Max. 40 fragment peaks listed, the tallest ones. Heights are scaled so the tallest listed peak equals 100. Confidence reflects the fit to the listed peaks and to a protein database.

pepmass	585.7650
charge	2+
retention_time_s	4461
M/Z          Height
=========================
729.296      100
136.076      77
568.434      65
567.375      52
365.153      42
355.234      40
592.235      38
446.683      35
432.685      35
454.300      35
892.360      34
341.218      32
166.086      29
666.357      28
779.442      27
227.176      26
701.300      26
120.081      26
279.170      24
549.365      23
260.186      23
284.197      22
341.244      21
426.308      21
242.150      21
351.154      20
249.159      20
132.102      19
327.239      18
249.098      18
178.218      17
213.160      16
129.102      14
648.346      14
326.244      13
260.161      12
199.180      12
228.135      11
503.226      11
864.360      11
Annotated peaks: 120.08 imm F, 136.08 imm Y, 166.09 y1, 249.10 b2, 279.17 y2, 365.15 b6++, 446.68 b7++, 503.23 b8++, 592.24 b5, 701.30 a6, 729.30 b6, 864.36 a7, 892.36 b7
Peptide candidates:
#1 [-17.0265]-QHDLDHYLF, 99%
Mods: cyclisation to pyroglutamate on the N-terminus
Bond coverage: 5 of 8
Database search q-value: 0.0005
Source protein: G-protein coupled receptor 65 (GPR65, Q8IYL9)
Taxon: Homo sapiens
Observed mass: 1169.515 Da

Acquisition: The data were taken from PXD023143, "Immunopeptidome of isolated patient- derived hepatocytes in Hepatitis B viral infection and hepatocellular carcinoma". The specimen is from Homo sapiens. Sample conditions: extract: HLA-I bound peptides (immunoprecipitation). The samples were not digested with a protease. MS2 spectra: HCD, acquired on Orbitrap Fusion Lumos.